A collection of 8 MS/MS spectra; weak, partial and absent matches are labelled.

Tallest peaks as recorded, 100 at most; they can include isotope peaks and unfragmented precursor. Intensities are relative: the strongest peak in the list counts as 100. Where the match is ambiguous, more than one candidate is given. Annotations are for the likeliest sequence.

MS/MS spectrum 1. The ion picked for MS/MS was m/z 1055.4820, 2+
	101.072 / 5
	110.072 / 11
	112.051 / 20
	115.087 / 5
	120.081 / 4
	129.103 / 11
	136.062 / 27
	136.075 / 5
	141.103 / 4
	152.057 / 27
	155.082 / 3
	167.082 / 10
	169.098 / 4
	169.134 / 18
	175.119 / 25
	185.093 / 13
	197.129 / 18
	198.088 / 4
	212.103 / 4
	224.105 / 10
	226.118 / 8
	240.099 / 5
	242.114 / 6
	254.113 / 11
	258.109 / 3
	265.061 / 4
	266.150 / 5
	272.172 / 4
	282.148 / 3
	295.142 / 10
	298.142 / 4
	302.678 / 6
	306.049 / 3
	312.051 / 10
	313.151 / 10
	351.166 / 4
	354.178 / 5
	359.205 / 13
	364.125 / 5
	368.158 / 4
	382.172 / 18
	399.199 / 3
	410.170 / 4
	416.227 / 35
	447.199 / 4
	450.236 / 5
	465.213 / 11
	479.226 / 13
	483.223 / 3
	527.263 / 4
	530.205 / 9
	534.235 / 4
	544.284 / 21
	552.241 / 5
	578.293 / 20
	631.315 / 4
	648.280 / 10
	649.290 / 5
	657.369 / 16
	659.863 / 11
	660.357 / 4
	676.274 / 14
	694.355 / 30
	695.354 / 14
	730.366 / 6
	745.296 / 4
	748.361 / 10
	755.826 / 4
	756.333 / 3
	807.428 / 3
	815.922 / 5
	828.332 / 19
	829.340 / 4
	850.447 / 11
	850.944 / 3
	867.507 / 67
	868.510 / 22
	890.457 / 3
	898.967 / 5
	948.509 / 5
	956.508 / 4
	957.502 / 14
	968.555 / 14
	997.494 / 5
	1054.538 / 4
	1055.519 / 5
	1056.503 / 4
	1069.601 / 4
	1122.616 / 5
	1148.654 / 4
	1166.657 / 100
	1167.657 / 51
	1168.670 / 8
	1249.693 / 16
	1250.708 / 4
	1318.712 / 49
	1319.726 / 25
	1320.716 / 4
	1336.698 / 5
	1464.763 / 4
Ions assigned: y1 = 175.119, y3 = 359.205, y4 = 416.227, y5 = 544.284, y6 = 657.369, y8 = 867.507, y9 = 968.555, y10 = 1069.601, y11 = 1166.657, b2 = 197.129, b3 = 364.125, b7 = 676.274, y4-NH3 = 399.199, y5-NH3 = 527.263, y11-H2O = 1148.654, y12-H3PO4 = 1249.693, b3-H3PO4 = 266.150, b5-H3PO4 = 450.236, b5-H2O = 530.205, b7-H3PO4 = 578.293, b8-H2O = 745.296, a2 = 169.134, a7 = 648.280, internal GP = 155.082, internal PS-H2O = 167.082, internal PS = 185.093, internal PSG-H2O = 224.105, internal PSG = 242.114, internal PS(+79.97) = 265.061, internal PSGA = 313.151, Imm-Q = 101.072, y8 13C = 868.510, y11 13C = 1167.657, y11 13C2 = 1168.670
Best hit: VPS(+79.97)PSGAST(+79.97)PTTPLLQGPSR 90% / VPS(+79.97)PSGAS(+79.97)TPTTPLLQGPSR 5%

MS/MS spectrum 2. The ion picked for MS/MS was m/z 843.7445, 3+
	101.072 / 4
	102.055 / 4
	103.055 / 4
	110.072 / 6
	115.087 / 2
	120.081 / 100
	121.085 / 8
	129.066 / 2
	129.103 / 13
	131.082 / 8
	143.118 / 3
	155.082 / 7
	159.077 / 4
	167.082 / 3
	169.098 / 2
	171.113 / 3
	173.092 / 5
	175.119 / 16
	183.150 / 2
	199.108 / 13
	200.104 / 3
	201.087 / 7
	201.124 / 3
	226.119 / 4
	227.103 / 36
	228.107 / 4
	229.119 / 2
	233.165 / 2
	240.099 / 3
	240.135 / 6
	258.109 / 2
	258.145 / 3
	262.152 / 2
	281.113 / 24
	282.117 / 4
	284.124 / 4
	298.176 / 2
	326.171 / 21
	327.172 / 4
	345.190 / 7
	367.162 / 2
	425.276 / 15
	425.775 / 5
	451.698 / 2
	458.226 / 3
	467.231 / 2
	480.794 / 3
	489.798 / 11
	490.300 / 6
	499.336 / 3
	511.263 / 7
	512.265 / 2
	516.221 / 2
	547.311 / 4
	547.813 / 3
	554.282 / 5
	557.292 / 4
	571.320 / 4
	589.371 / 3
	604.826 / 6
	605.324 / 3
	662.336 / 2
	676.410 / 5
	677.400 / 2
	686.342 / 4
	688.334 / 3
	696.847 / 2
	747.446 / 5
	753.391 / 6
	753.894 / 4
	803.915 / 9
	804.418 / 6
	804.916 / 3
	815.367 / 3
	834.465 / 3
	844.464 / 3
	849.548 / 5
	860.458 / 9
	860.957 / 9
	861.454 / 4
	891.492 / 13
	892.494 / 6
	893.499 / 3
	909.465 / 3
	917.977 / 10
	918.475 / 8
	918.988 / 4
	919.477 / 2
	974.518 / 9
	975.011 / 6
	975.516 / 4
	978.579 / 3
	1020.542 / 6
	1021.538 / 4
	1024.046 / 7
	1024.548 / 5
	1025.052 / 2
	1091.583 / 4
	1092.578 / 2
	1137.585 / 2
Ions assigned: y1 = 175.119, y4 = 499.336, y7 = 849.548, y7^2 = 425.276, y8 = 978.579, y8^2 = 489.798, y9^2 = 547.311, y10^2 = 604.826, y11^2 = 662.336, b2 = 159.077, y8-H2O^2 = 480.794, y12-H3PO4^2 = 696.847, y13-H3PO4^2 = 753.391, y14-H3PO4^2 = 803.915, y15-H3PO4^2 = 860.458, y16-H3PO4^2 = 917.977, y17-H3PO4^2 = 974.518, y18-H3PO4^2 = 1024.046, b4-H2O = 367.162, a2 = 131.082, internal PEV = 326.171, internal PEVID = 554.282, Imm-E = 102.055, internal PEV 13C = 327.172, y7^2 13C = 425.775, y8^2 13C = 490.300, y9^2 13C = 547.813, y10^2 13C = 605.324, y13-H3PO4^2 13C = 753.894, y14-H3PO4^2 13C = 804.418, y14-H3PO4^2 13C2 = 804.916, y15-H3PO4^2 13C = 860.957, y15-H3PO4^2 13C2 = 861.454, y16-H3PO4^2 13C = 918.475, y17-H3PO4^2 13C = 975.011, y17-H3PO4^2 13C2 = 975.516, y18-H3PO4^2 13C = 1024.548, y18-H3PO4^2 13C2 = 1025.052
Best hit: SAPEVIDLTLS(+79.97)DDDEPPRPVKR 99%

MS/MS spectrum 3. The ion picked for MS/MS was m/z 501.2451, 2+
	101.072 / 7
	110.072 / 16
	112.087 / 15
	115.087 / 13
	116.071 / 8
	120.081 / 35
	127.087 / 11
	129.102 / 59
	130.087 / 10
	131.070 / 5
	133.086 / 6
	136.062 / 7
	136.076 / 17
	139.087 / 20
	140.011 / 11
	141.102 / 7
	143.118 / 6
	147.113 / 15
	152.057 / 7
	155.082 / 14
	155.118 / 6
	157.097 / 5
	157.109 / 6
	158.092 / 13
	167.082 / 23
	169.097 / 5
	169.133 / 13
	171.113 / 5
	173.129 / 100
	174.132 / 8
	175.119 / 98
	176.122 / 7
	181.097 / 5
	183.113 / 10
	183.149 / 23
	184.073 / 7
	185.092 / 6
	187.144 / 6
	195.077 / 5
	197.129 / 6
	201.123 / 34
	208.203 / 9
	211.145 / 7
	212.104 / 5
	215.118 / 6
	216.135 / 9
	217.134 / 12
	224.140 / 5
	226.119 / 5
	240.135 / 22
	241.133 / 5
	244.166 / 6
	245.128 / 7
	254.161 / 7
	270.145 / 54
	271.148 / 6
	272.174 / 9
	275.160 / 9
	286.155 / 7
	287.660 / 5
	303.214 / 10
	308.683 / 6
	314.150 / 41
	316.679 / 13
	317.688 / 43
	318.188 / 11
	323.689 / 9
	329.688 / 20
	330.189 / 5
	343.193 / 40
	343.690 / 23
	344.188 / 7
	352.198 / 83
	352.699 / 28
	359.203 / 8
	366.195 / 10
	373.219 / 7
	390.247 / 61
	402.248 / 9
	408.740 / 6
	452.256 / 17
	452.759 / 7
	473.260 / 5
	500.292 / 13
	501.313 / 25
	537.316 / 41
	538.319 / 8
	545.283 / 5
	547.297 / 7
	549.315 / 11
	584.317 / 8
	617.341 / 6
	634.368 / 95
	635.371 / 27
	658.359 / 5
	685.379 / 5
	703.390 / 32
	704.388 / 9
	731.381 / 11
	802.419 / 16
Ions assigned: y1 = 175.119, y2 = 303.214, y3 = 390.247, y4 = 537.316, y5 = 634.368, y5^2 = 317.688, b2 = 201.123, y1-H2O = 157.109, y1-NH3 = 158.092, y3-NH3 = 373.219, y5-NH3 = 617.341, y5-H2O^2 = 308.683, y6-H3PO4 = 703.390, y6-H3PO4^2 = 352.198, y7-H3PO4^2 = 408.740, b2-H2O = 183.113, b3-H3PO4 = 270.145, a2 = 173.129, prec-H3PO4^2 = 452.256, internal SK = 216.135, internal PF-CO = 217.134, internal PF = 245.128, Imm-R-NH3 = 112.087, Imm-F = 120.081, a2 13C = 174.132, y1 13C = 176.122, b3-H3PO4 13C = 271.148, y5^2 13C = 318.188, y6-H3PO4^2 13C = 352.699, prec-H3PO4^2 13C = 452.759, y4 13C = 538.319, y5 13C = 635.371, y6-H3PO4 13C = 704.388
Best hit: SLS(+79.97)PFSKR 99%

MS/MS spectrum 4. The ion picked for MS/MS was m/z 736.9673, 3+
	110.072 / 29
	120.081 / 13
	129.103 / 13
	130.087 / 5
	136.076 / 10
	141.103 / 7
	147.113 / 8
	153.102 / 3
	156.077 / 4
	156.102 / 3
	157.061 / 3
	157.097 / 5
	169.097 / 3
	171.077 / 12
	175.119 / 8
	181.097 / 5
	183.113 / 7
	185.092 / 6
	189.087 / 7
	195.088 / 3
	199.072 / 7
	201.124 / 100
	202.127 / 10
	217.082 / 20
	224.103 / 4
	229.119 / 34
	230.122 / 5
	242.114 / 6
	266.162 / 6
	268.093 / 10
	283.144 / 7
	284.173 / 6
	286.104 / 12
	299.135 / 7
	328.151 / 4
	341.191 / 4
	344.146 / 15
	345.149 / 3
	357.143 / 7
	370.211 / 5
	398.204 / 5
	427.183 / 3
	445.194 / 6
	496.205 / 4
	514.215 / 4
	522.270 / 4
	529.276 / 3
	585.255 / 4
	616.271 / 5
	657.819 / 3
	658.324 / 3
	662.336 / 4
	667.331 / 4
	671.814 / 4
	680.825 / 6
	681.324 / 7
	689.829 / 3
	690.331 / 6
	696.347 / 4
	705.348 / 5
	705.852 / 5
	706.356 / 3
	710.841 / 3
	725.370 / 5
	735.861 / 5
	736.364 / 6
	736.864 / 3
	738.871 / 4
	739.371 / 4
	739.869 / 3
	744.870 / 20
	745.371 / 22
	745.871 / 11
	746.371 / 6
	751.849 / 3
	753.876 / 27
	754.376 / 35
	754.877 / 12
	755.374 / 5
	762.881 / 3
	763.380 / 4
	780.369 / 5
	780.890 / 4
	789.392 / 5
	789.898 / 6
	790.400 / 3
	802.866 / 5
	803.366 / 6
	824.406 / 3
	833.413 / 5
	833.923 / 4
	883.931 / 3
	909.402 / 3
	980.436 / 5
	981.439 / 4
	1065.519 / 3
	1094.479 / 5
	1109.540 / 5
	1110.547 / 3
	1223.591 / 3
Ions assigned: y1 = 175.119, y4 = 522.270, y7 = 909.402, y8 = 980.436, y9 = 1094.479, y10^2 = 616.271, y13^2 = 751.849, Imm-H = 110.072, Imm-F = 120.081, y8 13C = 981.439
Best hit: ASS(+79.97)TS(+79.97)LTGLHNAEEEAFER 45% / ASST(+79.97)S(+79.97)LTGLHNAEEEAFER 25% / AS(+79.97)STS(+79.97)LTGLHNAEEEAFER 10%

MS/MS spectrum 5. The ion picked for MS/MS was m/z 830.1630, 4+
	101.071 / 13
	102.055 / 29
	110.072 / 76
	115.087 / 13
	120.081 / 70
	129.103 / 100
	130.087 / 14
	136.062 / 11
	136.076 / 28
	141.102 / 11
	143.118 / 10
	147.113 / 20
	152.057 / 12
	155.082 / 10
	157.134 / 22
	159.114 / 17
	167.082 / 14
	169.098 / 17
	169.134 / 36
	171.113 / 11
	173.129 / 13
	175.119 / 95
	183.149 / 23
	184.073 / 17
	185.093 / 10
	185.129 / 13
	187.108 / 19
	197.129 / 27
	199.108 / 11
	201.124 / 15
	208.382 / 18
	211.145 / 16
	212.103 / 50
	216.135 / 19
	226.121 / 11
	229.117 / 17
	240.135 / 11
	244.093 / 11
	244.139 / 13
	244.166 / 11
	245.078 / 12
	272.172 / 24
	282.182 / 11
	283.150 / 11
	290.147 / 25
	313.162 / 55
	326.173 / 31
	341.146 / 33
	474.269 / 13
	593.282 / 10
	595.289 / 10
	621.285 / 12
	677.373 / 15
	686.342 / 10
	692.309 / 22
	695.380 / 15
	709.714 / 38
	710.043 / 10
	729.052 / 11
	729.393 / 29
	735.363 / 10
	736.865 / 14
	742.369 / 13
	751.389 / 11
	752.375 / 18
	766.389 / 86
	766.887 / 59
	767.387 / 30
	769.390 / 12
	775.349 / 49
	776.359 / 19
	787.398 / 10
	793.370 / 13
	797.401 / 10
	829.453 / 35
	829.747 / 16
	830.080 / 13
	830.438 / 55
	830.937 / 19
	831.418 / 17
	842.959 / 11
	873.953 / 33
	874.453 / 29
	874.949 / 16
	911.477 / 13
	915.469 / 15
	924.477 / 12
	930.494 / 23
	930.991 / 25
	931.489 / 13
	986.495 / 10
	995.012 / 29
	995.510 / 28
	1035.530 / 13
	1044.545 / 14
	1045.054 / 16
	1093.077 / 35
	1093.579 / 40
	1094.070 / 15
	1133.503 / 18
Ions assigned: y1 = 175.119, y2 = 290.147, y6 = 769.390, y12^2 = 766.389, y14^2 = 873.953, y15^2 = 930.494, y16^2 = 995.012, y17^2 = 1044.545, y18^2 = 1093.077, y18^3 = 729.052, b2 = 244.139, b5 = 621.285, b6 = 692.309, b7 = 793.370, b10 = 1133.503, y6-H2O = 751.389, y6-NH3 = 752.375, y16-NH3^2 = 986.495, b3-H3PO4 = 313.162, b7-H3PO4 = 695.380, b7-H2O = 775.349, b10-H3PO4 = 1035.530, a5 = 593.282, internal PLA = 282.182, internal EPV = 326.173, internal PNE = 341.146, Imm-Q = 101.071, Imm-E = 102.055, Imm-F = 120.081, Imm-Y = 136.076, y12^2 13C = 766.887, y12^2 13C2 = 767.387, b7-H2O 13C = 776.359, y14^2 13C = 874.453, y14^2 13C2 = 874.949, y15^2 13C = 930.991, y15^2 13C2 = 931.489, y16^2 13C = 995.510, y17^2 13C = 1045.054, y18^2 13C = 1093.579
Best hit: RSS(+79.97)PLATPNEPVEISKPNYFQIPPREDR 90% / RS(+79.97)SPLATPNEPVEISKPNYFQIPPREDR 10%

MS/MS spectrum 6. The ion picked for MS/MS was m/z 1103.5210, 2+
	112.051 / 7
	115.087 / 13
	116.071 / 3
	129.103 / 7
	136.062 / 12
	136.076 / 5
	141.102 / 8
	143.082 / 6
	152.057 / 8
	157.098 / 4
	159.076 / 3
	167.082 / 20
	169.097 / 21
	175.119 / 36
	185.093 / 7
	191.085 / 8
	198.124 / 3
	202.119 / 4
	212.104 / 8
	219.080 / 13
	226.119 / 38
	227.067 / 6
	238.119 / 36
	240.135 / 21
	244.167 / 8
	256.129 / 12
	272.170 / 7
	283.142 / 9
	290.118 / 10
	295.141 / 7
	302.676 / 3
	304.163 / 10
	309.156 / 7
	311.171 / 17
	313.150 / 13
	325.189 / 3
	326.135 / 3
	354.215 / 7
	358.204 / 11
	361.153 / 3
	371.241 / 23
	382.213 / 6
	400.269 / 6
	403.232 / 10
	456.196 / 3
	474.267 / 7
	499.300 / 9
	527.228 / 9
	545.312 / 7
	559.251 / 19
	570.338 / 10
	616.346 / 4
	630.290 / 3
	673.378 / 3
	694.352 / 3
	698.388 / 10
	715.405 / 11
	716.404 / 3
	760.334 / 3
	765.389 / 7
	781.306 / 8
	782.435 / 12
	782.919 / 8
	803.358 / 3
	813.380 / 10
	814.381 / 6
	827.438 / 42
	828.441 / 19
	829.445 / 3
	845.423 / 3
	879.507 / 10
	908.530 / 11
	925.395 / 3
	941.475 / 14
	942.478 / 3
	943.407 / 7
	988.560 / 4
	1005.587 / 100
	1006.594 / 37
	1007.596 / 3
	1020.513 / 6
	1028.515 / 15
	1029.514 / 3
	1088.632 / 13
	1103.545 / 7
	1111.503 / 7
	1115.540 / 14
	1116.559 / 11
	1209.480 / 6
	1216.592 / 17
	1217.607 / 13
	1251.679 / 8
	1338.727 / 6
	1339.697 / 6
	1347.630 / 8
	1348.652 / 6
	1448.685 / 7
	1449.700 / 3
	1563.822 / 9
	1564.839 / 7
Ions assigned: y1 = 175.119, y3 = 371.241, y4 = 499.300, y5 = 570.338, y8 = 908.530, y9 = 1005.587, b2 = 219.080, b3 = 290.118, y3-NH3 = 354.215, y9-NH3 = 988.560, y10-H3PO4 = 1088.632, y11-H3PO4 = 1251.679, y12-H3PO4 = 1338.727, y14-H3PO4 = 1563.822, b5-H2O = 456.196, b6-H2O = 527.228, a2 = 191.085, internal APS-H2O = 238.119, internal APS = 256.129, internal PQS-H2O = 295.141, internal PQS = 313.150, internal QPV = 325.189, Imm-Y = 136.076, y9 13C = 1006.594, y9 13C2 = 1007.596
Best hit: SMAPSAPQSYT(+79.97)PPIQAQPVR 95%

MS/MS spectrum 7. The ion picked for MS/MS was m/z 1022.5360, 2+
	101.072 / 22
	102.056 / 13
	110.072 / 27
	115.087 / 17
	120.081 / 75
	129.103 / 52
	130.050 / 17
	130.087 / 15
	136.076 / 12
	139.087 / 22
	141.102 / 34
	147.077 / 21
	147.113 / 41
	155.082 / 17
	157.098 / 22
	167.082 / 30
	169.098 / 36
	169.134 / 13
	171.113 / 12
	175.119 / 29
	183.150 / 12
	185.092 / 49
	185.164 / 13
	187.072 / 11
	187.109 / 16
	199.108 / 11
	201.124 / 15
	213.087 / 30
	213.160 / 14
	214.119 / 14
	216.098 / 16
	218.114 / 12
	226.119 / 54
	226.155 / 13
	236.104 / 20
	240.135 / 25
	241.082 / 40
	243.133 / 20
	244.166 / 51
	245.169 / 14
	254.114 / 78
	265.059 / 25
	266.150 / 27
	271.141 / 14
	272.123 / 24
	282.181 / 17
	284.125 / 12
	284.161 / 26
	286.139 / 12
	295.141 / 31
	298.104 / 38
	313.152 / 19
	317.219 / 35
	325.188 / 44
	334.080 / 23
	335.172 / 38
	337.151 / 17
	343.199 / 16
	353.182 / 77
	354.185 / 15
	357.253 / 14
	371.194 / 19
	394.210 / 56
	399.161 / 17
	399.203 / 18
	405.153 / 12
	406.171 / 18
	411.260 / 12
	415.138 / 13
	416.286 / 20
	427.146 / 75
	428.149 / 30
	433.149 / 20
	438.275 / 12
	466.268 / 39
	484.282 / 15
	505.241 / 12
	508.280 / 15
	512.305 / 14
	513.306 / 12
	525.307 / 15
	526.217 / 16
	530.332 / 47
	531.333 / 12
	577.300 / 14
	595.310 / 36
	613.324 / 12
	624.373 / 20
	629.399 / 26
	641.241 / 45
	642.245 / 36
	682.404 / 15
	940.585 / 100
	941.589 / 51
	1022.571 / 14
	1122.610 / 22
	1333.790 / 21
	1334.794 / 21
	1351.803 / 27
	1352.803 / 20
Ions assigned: y1 = 147.113, y3 = 317.219, y4 = 416.286, y5 = 530.332, y6 = 629.399, y9 = 940.585, b2 = 185.092, b3 = 272.123, b4 = 371.194, b5 = 484.282, b6 = 613.324, y1-H2O = 129.103, y1-NH3 = 130.087, y13-H3PO4 = 1333.790, b2-H2O = 167.082, b3-H2O = 254.114, b4-H2O = 353.182, b5-H2O = 466.268, b6-H2O = 595.310, a2 = 157.098, a4 = 343.199, internal PSV-H2O = 266.150, internal NVG = 271.141, internal PSV = 284.161, internal VPTL = 411.260, internal PTLVN = 525.307, internal PTLVNV = 624.373, Imm-Q = 101.072, Imm-E = 102.056, b4-H2O 13C = 354.185, y5 13C = 531.333, y9 13C = 941.589, y13-H3PO4 13C = 1334.794
Best hit: SPSVLEPQS(+79.97)VPTLVNVGLK 80% / S(+79.97)PSVLEPQSVPTLVNVGLK 15%

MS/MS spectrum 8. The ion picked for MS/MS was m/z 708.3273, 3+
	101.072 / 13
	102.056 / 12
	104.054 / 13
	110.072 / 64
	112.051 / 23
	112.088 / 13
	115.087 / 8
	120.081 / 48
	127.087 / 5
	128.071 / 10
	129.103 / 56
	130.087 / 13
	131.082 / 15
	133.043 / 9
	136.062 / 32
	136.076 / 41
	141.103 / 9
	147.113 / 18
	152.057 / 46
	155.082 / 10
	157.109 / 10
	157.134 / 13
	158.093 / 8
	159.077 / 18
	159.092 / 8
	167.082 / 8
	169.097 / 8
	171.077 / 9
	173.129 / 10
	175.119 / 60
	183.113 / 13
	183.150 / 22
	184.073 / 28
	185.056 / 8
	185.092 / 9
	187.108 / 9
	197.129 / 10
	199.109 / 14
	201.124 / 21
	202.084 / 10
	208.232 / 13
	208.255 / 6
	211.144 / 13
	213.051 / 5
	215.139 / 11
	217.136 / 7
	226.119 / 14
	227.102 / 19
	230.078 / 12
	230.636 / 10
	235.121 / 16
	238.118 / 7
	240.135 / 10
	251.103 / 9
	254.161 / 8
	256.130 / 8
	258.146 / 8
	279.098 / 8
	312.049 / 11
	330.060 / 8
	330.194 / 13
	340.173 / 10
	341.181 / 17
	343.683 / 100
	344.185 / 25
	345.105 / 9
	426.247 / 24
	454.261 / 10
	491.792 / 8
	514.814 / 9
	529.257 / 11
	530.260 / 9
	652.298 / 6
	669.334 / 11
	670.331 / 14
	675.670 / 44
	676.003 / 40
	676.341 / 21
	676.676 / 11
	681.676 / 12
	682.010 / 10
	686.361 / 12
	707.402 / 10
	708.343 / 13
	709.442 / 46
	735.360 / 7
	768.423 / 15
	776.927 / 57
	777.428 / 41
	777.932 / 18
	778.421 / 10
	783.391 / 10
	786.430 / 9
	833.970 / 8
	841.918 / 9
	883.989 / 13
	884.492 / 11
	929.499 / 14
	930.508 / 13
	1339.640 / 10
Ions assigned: y1 = 175.119, y3^2 = 230.636, y5 = 686.361, y5^2 = 343.683, y9^2 = 529.257, b6 = 735.360, y1-H2O = 157.109, y1-NH3 = 158.093, y5-NH3 = 669.334, b3-H3PO4 = 340.173, b7-H3PO4 = 768.423, b13-H3PO4 = 1339.640, b13-H3PO4^2 = 670.331, prec-H3PO4^3 = 675.670, Imm-Q = 101.072, Imm-E = 102.056, Imm-M = 104.054, Imm-R-NH3 = 112.088, y5^2 13C = 344.185, prec-H3PO4^3 13C = 676.003, prec-H3PO4^3 13C2 = 676.341, prec-H3PO4^3 13C3 = 676.676
Best hit: RNS(+79.97)ALIMAEAQGDPERER 90%

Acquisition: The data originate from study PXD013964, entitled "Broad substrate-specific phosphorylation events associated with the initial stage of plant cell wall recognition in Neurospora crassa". The sample is from Neurospora crassa. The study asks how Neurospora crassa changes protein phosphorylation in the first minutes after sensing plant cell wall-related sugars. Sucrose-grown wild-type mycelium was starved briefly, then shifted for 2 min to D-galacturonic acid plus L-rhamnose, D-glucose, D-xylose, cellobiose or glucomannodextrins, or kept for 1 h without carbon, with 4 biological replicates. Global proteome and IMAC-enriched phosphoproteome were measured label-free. Peptides were produced with trypsin as the protease. MS used: Q Exactive.